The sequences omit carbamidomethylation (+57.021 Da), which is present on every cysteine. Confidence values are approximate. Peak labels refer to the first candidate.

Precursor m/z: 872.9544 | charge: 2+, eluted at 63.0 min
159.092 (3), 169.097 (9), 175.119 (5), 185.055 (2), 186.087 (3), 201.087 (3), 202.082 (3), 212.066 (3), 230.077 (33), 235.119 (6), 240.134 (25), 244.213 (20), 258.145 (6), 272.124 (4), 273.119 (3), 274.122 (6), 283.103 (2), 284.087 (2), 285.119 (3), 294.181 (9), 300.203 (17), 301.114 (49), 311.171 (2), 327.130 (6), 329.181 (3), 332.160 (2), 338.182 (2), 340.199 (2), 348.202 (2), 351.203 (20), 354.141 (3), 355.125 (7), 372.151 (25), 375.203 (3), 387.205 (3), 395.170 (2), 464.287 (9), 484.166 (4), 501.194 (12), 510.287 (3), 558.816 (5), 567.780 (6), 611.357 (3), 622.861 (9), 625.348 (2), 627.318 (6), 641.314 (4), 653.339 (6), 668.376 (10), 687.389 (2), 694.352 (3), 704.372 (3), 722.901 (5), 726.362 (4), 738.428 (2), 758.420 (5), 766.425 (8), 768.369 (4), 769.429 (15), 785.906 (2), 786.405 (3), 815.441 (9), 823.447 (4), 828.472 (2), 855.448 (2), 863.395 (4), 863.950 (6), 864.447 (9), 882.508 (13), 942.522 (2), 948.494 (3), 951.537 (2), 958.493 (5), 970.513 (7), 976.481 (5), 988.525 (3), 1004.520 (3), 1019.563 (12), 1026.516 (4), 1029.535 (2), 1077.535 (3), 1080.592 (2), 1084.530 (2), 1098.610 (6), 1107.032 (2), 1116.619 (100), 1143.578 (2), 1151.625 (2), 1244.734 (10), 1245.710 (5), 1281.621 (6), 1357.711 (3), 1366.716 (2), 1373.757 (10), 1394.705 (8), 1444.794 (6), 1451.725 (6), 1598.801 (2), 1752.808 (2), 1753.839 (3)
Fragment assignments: 294.181 = y2; 351.203 = y3; 464.287 = y4; 611.357 = y5; 668.376 = y6; 769.429 = y7; 882.508 = y8; 1019.563 = y9; 510.287 = y9^2; 1116.619 = y10; 558.816 = y10^2; 622.861 = y11^2; 1373.757 = y12; 1444.794 = y13; 722.901 = y13^2; 758.420 = y14^2; 815.441 = y15^2; 230.077 = b2; 301.114 = b3; 372.151 = b4; 501.194 = b5; 863.395 = b8; 976.481 = b9; 1077.535 = b10; 567.780 = b11^2; 1281.621 = b12; 641.314 = b12^2; 1394.705 = b13; 1451.725 = b14; 726.362 = b14^2; 1598.801 = b15; 1098.610 = y10-18; 212.066 = b2-18; 283.103 = b3-18; 284.087 = b3-17; 354.141 = b4-18; 355.125 = b4-17; 484.166 = b5-17; 202.082 = a2; 273.119 = a3; 948.494 = a9; 1366.716 = a13; 863.950 = prec-18^2; 864.447 = prec-17^2; 186.087 = int. NA; 201.087 = int. AE; 235.119 = int. PH; 240.134 = int. EK-18; 258.145 = int. EK; 272.124 = int. AAE; 311.171 = int. AEK-18; 329.181 = int. AEK; 348.202 = int. PHL; 375.203 = int. GFLG; 653.339 = int. PHLTGF
Likeliest peptide: DNAAEKPHLTGFLGFK
Match probability: 99%
Also possible: -
Formula: C80H121N21O23
Mass error: -0.1 ppm
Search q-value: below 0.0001
Protein's organism: Entamoeba histolytica
Measured neutral mass: 1743.894 Da
Residues whose order the peaks leave open: none

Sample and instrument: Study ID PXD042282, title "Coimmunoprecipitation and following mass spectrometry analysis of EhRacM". Organism(s): Entamoeba histolytica HM-1:IMSS. Sample conditions: strain: HM-1:IMSS; material: trophozoites; genotype: empty vector (pEhEx-HA mock); treatment: DSP crosslinking; medium: BIS medium; extract: anti-HA co-immunoprecipitation eluate. Peptides were produced with trypsin as the protease. Measurements were performed with Orbitrap Fusion Lumos as the instrument.